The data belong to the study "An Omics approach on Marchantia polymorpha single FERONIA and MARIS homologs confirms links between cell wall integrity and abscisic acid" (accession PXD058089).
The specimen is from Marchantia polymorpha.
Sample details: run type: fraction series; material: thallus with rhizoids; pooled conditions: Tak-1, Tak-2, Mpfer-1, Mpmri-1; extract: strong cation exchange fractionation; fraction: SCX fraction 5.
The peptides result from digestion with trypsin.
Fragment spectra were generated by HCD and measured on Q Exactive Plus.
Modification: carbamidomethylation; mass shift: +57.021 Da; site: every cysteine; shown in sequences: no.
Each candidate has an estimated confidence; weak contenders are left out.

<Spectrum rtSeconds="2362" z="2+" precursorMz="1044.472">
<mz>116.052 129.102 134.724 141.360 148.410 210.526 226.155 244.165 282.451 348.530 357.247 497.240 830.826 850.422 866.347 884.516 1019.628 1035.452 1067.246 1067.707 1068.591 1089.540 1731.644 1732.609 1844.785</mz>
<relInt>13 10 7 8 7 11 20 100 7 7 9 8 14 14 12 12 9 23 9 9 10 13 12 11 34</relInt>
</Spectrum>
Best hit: LGSDESSADHSGTASEEALPK
Match confidence: 60%
Observed mass: 2086.929 Da
Assigned peaks: 244.17 [y2]; 357.25 [y3]; 1089.54 [y11]; 830.83 [b17++]; 866.35 [b18++]; 1844.79 [b19]; 129.10 [y1-H2O]; 226.16 [y2-H2O]; 1035.45 [parent-H2O++]